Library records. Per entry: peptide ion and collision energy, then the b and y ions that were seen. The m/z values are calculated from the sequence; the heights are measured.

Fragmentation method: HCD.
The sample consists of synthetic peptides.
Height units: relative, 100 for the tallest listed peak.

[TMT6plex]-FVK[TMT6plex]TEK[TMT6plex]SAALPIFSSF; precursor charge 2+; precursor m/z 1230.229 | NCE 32
```
{253.1183, 2%} = y2
{377.2386, 3%} = b1
{476.3070, 2%} = b2
{487.2187, 3%} = y4
{697.3555, 20%} = y6
{789.9948, 12%} = b8++
{810.4396, 4%} = y7
{825.5133, 42%} = b9++
{833.5649, 3%} = b3
{882.0554, 100%} = b10++
{930.5817, 8%} = b11++
{934.6126, 1%} = b4
{987.1238, 34%} = b12++
{1042.1138, 1%} = y15++
{1060.6580, 20%} = b13++
{1063.6552, 4%} = b5
{1104.1740, 11%} = b14++
{1147.6899, 6%} = b15++
{1396.8037, 1%} = y11
{1420.9131, 2%} = b6
{1578.9823, 2%} = b8
{1650.0194, 3%} = b9
{1763.1034, 7%} = b10
```

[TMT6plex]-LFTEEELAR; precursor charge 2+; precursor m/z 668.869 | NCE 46
```
{175.1190, 100%} = y1
{246.1561, 13%} = y2
{343.2543, 52%} = b1
{359.2401, 29%} = y3
{488.2827, 23%} = y4
{490.3227, 33%} = b2
{591.3704, 23%} = b3
{617.3253, 16%} = y5
{720.4130, 46%} = b4
{746.3679, 4%} = y6
{847.4156, 10%} = y7
{849.4556, 43%} = b5
{978.4982, 20%} = b6
{994.4840, 10%} = y8
```

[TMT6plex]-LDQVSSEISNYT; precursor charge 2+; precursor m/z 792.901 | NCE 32
```
{283.1288, 31%} = y2
{343.2543, 6%} = b1
{458.2812, 16%} = b2
{586.3398, 28%} = b3
{685.4082, 54%} = b4
{772.4402, 36%} = b5
{859.4723, 21%} = b6
{988.5148, 100%} = b7
{1101.5989, 36%} = b8
{1188.6310, 14%} = b9
{1302.6738, 16%} = b10
```

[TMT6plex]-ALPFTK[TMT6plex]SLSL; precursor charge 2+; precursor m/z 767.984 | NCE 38
```
{219.1339, 2%} = y2
{301.2073, 100%} = b1
{414.2914, 77%} = b2
{511.3441, 2%} = b3
{558.8627, 11%} = b6++
{561.3420, 3%} = y8++
{602.3787, 19%} = b7++
{658.4125, 7%} = b4
{658.9208, 13%} = b8++
{702.4368, 11%} = b9++
{759.4603, 6%} = b5
{776.5079, 8%} = y5
{877.5556, 7%} = y6
{1024.6240, 3%} = y7
{1121.6768, 36%} = y8
{1234.7609, 6%} = y9
```

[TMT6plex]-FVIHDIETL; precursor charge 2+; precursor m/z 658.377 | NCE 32
```
{132.1019, 2%} = y1
{233.1496, 5%} = y2
{363.7286, 11%} = b4++
{377.2386, 1%} = b1
{421.2421, 100%} = b5++
{476.3070, 5%} = b2
{477.7841, 23%} = b6++
{542.3054, 44%} = b7++
{589.3911, 14%} = b3
{592.8293, 12%} = b8++
{726.4500, 5%} = b4
{841.4769, 9%} = b5
{954.5610, 2%} = b6
{1083.6036, 2%} = b7
```

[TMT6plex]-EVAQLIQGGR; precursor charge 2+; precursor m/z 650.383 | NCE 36
```
{175.1190, 26%} = y1
{232.1404, 4%} = y2
{289.1619, 12%} = y3
{359.2128, 67%} = b1
{417.2205, 14%} = y4
{458.2812, 33%} = b2
{529.3184, 37%} = b3
{530.3045, 16%} = y5
{643.3886, 17%} = y6
{657.3769, 100%} = b4
{770.4610, 82%} = b5
{771.4471, 25%} = y7
{842.4843, 40%} = y8
{883.5450, 29%} = b6
{941.5527, 49%} = y9
{1011.6036, 8%} = b7
{1068.6251, 2%} = b8
```

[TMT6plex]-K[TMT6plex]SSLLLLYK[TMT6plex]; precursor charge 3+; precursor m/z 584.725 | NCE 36
```
{270.1732, 1%} = y2++
{294.2177, 3%} = b1++
{337.7337, 4%} = b2++
{376.2757, 29%} = y1
{381.2497, 26%} = b3++
{437.7917, 55%} = b4++
{494.3338, 100%} = b5++
{539.3391, 67%} = y2
{550.8758, 79%} = b6++
{587.4281, 2%} = b1
{607.4178, 31%} = b7++
{652.4232, 50%} = y3
{674.4601, 1%} = b2
{688.9495, 5%} = b8++
{761.4922, 4%} = b3
{765.5072, 32%} = y4
{874.5762, 9%} = b4
{878.5912, 14%} = y5
{987.6603, 13%} = b5
{991.6753, 3%} = y6
{1078.7074, 2%} = y7
{1100.7444, 9%} = b6
{1165.7394, 4%} = y8
{1213.8284, 5%} = b7
{1376.8917, 1%} = b8
```

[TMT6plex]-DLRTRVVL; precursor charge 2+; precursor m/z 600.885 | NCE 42
```
{132.1019, 6%} = y1
{231.1703, 8%} = y2
{345.1971, 48%} = b1
{358.2186, 1%} = b4++
{372.2480, 53%} = y6++
{428.7900, 100%} = y7++
{436.2692, 23%} = b5++
{458.2812, 8%} = b2
{485.8034, 11%} = b6++
{535.3376, 22%} = b7++
{587.3875, 12%} = y5
{614.3823, 3%} = b3
{715.4300, 4%} = b4
{743.4886, 6%} = y6
{856.5727, 12%} = y7
```

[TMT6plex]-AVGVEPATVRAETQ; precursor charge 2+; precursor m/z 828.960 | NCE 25
```
{147.0764, 4%} = y1
{248.1241, 7%} = y2
{301.2073, 55%} = b1
{400.2757, 67%} = b2
{457.2972, 20%} = b3
{556.3656, 41%} = b4
{604.3049, 5%} = y5
{605.3613, 28%} = b10++
{640.8798, 5%} = b11++
{685.4082, 100%} = b5
{703.3734, 6%} = y6
{705.4011, 55%} = b12++
{755.9250, 33%} = b13++
{804.4210, 5%} = y7
{853.4981, 7%} = b7
{972.5109, 83%} = y9
{1053.6141, 9%} = b9
{1101.5535, 25%} = y10
{1200.6219, 8%} = y11
{1257.6433, 48%} = y12
{1356.7118, 32%} = y13
```

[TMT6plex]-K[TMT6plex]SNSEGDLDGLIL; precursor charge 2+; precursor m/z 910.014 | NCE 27
```
{245.1860, 5%} = y2
{587.4281, 2%} = b1
{588.8167, 27%} = b7++
{645.3587, 7%} = b8++
{702.8722, 58%} = b9++
{731.3829, 55%} = b10++
{787.9249, 100%} = b11++
{844.4670, 55%} = b12++
{1004.5777, 1%} = b5
{1176.6261, 1%} = b7
```

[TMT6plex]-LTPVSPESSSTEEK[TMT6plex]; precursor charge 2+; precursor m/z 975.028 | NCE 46
```
{343.2543, 100%} = b1
{376.2757, 30%} = y1
{444.3019, 53%} = b2
{505.3183, 17%} = y2
{541.3547, 3%} = b3
{634.3609, 8%} = y3
{640.4232, 10%} = b4
{727.4551, 5%} = b5
{735.4086, 6%} = y4
{822.4406, 5%} = y5
{909.4727, 3%} = y6
{996.5047, 4%} = y7
{1125.5472, 1%} = y8
{1222.6001, 3%} = y9
{1309.6321, 1%} = y10
```

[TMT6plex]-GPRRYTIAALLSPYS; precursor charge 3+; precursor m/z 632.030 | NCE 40
```
{106.0499, 5%} = y1
{269.1132, 18%} = y2
{287.1917, 2%} = b1
{348.7270, 2%} = b4++
{366.1660, 21%} = y3
{430.2586, 2%} = b5++
{453.1980, 3%} = y4
{537.3245, 4%} = b7++
{540.3455, 2%} = b3
{572.8431, 24%} = b8++
{608.3616, 87%} = b9++
{664.9036, 100%} = b10++
{721.4457, 38%} = b11++
{764.9617, 24%} = b12++
{813.4881, 2%} = b13++
{1215.7159, 1%} = b9
```

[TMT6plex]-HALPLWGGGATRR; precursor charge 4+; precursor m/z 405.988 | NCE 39
```
{175.1190, 32%} = y1
{184.1182, 14%} = b1++
{219.6367, 6%} = b2++
{276.1788, 2%} = b3++
{280.6668, 2%} = y5++
{309.1775, 4%} = y6++
{331.2201, 1%} = y2
{337.6883, 19%} = y7++
{367.2291, 100%} = b1
{430.7279, 34%} = y8++
{432.2677, 1%} = y3
{438.2662, 97%} = b2
{487.2700, 15%} = y9++
{535.7963, 7%} = y10++
{551.3503, 33%} = b3
{560.3263, 1%} = y5
{617.3478, 3%} = y6
{674.3693, 13%} = y7
{860.4485, 4%} = y8
```